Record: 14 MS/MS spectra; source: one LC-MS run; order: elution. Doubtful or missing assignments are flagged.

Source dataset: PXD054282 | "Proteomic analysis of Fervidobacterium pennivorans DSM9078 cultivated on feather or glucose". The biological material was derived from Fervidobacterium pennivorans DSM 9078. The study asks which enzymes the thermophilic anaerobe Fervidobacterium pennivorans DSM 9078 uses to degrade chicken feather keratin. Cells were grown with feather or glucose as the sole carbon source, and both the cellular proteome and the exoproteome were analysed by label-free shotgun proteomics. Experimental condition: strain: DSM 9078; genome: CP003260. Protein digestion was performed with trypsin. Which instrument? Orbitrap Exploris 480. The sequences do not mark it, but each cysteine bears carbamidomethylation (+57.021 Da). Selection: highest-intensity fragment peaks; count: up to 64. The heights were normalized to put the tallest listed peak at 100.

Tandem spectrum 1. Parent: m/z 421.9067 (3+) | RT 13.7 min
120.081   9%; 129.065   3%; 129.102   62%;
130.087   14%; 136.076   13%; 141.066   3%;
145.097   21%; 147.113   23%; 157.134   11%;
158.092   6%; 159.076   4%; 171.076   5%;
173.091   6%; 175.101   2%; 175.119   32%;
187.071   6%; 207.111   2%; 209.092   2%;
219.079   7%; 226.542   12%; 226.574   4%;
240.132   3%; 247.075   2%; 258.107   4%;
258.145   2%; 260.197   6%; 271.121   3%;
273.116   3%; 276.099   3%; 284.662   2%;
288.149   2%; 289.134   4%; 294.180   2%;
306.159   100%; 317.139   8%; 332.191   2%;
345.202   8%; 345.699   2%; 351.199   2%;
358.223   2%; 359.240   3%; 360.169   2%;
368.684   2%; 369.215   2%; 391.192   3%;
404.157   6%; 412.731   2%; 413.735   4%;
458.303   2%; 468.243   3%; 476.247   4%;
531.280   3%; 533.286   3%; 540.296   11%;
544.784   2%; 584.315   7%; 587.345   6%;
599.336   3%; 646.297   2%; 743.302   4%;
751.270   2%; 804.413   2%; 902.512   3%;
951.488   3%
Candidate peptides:
1) KKYEQEVALR: 50%
Explained peaks:
129.10 → b(2)++
136.08 → imm. Y
158.09 → y(1)-NH3+
175.12 → y(1)+
294.18 → y(5)++
359.24 → y(3)+
587.35 → y(5)+

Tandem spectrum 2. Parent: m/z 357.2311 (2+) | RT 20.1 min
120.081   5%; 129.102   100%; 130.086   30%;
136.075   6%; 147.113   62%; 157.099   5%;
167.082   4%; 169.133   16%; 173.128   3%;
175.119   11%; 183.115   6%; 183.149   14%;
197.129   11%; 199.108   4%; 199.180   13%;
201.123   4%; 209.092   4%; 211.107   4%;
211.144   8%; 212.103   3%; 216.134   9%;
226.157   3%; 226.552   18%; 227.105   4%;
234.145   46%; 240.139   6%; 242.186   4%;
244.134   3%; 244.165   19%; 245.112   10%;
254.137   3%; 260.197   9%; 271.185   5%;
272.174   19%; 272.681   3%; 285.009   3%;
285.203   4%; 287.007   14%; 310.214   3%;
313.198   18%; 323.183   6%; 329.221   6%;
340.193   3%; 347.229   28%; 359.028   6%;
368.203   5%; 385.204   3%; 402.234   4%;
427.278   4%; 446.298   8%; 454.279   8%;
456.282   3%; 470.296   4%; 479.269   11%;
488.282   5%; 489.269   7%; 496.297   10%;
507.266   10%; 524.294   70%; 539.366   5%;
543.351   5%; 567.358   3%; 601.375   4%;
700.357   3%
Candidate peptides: none found

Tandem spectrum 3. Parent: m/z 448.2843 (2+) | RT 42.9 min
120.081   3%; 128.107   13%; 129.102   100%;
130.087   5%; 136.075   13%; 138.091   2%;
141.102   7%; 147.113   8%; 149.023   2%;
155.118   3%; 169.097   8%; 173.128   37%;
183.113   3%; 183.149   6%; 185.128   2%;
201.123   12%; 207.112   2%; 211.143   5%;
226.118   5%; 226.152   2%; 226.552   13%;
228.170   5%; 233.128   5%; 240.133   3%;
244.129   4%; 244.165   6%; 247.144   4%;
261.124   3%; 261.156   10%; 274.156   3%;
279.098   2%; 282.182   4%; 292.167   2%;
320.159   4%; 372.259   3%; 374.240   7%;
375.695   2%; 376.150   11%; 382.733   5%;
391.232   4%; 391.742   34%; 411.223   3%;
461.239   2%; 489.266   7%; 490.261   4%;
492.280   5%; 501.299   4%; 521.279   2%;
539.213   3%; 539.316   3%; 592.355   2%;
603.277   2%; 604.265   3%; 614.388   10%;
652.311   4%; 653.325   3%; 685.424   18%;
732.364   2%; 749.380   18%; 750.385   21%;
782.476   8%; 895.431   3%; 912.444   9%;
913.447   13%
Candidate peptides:
1) LPLSLQPK: 30%
Explained peaks:
129.10 → y(1)-H2O+
130.09 → y(1)-NH3+
147.11 → y(1)+
183.15 → a(2)+
211.14 → b(2)+
244.17 → y(2)+
382.73 → y(7)-H2O++
391.74 → y(7)++
685.42 → y(6)+
782.48 → y(7)+
Probable co-eluting peptide: VTVKYPYDLNK, 3+, precursor 447.25. Ions: b(2)+ 201.12, y(2)+ 261.16, y(3)+ 374.24, y(4)+ 489.27, y(6)+ 749.38, y(7)+ 912.44

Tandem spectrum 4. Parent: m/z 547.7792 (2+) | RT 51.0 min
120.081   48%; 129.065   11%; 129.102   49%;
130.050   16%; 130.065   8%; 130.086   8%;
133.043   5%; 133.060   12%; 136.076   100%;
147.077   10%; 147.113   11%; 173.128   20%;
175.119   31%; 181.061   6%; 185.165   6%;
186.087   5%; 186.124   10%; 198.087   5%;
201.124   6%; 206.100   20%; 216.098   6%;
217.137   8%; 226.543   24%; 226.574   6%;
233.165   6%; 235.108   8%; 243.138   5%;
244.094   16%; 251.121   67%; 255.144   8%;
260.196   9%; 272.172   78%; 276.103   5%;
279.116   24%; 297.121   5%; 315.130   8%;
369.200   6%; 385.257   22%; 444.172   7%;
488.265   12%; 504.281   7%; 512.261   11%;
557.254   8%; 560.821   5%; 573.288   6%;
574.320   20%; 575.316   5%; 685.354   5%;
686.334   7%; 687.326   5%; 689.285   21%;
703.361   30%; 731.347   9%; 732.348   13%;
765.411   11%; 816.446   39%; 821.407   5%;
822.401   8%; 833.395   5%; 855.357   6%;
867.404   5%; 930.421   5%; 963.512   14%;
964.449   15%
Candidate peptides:
1) MFIEGQEIK: 95%
Molecular formula: C49H79N11O15S
Calculated mass: 1093.5478 Da
Explained intensity: 36%
Explained peaks:
120.08 → imm. F
129.10 → y(1)-H2O+
130.09 → y(1)-NH3+
147.11 → y(1)+
251.12 → a(2)+
260.20 → y(2)+
279.12 → b(2)+
297.12 → int(EGQ-H2O)
315.13 → int(EGQ)
444.17 → int(EGQE)
574.32 → y(5)+
685.35 → y(6)-H2O+
686.33 → y(6)-NH3+
703.36 → y(6)+
816.45 → y(7)+
963.51 → y(8)+

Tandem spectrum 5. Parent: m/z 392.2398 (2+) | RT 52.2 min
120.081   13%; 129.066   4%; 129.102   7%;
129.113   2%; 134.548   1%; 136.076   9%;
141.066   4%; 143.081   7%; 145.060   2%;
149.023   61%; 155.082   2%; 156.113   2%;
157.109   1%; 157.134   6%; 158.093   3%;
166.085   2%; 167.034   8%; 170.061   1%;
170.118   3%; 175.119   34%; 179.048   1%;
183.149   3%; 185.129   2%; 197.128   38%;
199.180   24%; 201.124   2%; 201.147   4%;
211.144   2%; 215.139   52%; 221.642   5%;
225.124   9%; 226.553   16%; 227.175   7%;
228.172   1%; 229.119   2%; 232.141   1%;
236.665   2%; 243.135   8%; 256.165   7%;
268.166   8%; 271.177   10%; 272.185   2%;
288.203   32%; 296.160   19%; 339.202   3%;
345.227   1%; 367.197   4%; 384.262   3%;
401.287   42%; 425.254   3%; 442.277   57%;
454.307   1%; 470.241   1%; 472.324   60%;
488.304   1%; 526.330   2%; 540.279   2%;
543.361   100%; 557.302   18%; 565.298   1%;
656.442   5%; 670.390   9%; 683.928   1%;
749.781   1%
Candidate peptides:
1) ILDPLGR: 95%
Molecular formula: C35H62N10O10
Calculated mass: 782.4650 Da
Explained intensity: 24%
Explained peaks:
129.11 → imm. R
157.11 → y(1)-H2O+
158.09 → y(1)-NH3+
175.12 → y(1)+
199.18 → a(2)+
221.64 → y(4)++
227.18 → b(2)+
232.14 → y(2)+
268.17 → int(PLG)
345.23 → y(3)+
425.25 → y(4)-NH3+
442.28 → y(4)+
540.28 → y(5)-NH3+
557.30 → y(5)+
670.39 → y(6)+

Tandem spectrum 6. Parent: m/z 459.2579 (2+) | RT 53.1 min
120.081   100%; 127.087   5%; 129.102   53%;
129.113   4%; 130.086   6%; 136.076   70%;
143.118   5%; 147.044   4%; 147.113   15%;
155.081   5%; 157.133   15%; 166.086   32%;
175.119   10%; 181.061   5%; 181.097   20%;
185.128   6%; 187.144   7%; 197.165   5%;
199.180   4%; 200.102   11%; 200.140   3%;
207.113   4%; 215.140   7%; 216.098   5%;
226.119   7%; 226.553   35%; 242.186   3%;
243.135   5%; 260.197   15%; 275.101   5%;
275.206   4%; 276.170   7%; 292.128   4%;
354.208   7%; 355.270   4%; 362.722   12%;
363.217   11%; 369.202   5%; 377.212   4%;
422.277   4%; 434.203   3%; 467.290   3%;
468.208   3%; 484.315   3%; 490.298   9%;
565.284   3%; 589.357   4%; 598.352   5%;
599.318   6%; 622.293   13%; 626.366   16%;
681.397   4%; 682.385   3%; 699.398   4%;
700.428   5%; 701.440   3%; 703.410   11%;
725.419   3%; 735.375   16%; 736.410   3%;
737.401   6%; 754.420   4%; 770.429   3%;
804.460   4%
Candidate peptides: no peptide assigned

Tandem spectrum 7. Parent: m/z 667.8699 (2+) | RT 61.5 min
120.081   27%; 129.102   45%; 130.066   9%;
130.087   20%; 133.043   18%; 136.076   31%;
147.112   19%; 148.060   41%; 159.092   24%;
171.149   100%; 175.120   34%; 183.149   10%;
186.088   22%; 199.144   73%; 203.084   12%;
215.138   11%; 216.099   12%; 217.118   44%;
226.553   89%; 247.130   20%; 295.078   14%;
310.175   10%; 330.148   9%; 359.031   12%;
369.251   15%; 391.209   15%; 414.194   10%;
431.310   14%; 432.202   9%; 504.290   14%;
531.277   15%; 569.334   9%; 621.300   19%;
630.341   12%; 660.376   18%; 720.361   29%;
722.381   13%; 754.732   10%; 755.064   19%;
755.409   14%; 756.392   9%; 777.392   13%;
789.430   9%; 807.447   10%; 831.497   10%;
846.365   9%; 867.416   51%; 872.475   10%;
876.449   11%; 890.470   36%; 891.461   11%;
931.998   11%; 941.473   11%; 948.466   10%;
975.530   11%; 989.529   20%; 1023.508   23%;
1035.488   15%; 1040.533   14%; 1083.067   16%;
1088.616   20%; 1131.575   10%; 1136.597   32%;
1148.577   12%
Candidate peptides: none found

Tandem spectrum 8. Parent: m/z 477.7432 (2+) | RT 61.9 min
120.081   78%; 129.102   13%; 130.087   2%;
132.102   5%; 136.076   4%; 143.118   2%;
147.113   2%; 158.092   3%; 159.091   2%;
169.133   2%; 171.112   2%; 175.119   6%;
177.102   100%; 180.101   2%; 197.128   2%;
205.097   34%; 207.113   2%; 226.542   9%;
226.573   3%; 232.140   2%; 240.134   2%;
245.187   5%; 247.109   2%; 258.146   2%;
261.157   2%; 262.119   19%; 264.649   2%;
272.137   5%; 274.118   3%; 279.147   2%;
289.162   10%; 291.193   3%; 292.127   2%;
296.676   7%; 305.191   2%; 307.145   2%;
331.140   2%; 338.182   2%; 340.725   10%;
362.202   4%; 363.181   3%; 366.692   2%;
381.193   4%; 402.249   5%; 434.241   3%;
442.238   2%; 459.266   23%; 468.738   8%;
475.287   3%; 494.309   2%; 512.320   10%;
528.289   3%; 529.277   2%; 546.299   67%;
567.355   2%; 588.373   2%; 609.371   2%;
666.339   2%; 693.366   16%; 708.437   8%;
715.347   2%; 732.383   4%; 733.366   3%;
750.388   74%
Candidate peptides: unidentified

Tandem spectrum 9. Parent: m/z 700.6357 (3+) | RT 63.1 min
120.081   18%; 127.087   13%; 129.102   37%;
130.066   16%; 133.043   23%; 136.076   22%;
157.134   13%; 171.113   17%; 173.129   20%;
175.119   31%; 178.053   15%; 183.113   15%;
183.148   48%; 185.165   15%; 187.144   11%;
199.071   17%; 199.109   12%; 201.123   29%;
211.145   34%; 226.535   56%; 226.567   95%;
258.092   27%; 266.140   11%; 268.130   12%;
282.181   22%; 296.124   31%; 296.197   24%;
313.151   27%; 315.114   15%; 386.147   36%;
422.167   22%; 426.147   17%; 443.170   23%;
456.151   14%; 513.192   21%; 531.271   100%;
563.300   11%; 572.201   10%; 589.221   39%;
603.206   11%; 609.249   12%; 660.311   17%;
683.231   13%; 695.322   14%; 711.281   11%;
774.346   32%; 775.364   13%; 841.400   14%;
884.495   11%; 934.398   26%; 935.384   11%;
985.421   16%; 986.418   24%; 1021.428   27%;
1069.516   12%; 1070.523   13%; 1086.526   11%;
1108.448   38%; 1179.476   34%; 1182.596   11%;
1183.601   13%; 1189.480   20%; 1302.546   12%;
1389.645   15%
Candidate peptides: unidentified

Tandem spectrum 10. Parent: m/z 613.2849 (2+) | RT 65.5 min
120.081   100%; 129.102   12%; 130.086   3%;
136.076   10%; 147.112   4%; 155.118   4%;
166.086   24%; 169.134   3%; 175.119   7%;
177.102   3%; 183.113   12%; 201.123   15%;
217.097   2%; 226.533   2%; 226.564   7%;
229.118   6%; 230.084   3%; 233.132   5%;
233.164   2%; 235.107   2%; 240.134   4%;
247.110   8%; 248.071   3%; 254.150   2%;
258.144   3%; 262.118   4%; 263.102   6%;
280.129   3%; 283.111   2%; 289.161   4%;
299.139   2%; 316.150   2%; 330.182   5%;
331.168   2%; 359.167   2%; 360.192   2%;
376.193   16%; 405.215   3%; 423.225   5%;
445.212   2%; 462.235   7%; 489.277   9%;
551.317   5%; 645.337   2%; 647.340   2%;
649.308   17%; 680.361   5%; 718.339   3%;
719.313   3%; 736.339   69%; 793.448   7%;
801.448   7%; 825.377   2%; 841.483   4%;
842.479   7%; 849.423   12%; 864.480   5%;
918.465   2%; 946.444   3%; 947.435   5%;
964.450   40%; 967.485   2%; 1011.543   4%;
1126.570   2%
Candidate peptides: unknown

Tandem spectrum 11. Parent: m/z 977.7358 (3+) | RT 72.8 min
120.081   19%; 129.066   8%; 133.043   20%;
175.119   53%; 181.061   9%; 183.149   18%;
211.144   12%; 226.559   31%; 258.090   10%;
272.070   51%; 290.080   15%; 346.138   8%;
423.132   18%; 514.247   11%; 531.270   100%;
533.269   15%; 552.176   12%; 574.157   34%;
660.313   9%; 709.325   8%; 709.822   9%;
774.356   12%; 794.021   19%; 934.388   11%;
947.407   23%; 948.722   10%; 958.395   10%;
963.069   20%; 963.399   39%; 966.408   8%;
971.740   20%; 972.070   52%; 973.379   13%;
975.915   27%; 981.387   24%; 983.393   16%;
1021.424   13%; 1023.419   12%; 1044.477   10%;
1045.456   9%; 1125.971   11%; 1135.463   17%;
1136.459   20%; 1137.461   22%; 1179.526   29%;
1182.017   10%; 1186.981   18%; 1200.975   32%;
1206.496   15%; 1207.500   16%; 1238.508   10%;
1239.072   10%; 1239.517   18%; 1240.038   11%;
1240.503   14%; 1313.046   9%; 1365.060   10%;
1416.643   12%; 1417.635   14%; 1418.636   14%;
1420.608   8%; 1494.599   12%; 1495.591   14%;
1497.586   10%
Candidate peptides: no reliable match

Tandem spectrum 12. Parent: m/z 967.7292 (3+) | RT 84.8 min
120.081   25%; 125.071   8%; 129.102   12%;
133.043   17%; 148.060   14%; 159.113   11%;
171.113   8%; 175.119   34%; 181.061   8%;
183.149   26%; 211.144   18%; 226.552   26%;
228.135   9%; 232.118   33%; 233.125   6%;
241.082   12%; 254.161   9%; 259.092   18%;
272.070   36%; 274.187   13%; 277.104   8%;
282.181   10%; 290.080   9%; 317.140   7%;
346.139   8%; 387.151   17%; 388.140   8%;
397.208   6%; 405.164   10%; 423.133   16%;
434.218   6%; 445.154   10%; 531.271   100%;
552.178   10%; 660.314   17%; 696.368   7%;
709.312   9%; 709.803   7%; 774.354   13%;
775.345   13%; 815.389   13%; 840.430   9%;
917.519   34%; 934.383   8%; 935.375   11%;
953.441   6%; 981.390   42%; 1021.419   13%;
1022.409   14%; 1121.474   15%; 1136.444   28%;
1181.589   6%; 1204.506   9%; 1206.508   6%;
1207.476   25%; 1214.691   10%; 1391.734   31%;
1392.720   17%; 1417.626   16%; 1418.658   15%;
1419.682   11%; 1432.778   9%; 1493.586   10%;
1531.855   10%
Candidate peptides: unknown

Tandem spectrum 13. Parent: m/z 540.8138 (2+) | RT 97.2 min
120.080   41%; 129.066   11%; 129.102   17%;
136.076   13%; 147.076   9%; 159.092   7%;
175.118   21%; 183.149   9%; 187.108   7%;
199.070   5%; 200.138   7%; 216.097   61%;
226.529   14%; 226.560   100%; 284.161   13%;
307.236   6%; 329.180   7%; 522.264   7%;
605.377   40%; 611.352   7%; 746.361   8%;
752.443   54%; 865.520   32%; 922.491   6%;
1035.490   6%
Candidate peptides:
1) TNIFGFILR: 85%
Molecular formula: C52H81N13O12
Calculated mass: 1079.6128 Da
Explained intensity: 51%
Explained peaks:
120.08 → imm. F
175.12 → y(1)+
199.07 → b(2)-NH3+
216.10 → b(2)+
329.18 → b(3)+
605.38 → y(5)+
752.44 → y(6)+
865.52 → y(7)+

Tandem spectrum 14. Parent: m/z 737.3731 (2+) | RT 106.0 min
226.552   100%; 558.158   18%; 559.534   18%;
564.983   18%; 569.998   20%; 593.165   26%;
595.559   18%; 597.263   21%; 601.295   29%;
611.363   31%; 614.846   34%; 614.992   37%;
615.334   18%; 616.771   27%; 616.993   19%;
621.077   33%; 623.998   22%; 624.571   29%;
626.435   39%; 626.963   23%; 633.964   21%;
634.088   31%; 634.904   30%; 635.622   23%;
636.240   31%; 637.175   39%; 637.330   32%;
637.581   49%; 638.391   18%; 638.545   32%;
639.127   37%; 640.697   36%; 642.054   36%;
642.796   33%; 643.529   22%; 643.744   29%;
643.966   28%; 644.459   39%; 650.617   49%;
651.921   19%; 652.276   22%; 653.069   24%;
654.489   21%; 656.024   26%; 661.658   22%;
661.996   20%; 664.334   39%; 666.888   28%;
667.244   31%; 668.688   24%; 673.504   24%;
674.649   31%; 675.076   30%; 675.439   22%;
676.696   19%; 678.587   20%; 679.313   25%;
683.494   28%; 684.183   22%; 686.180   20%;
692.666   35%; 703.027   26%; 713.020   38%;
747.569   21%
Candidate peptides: no reliable match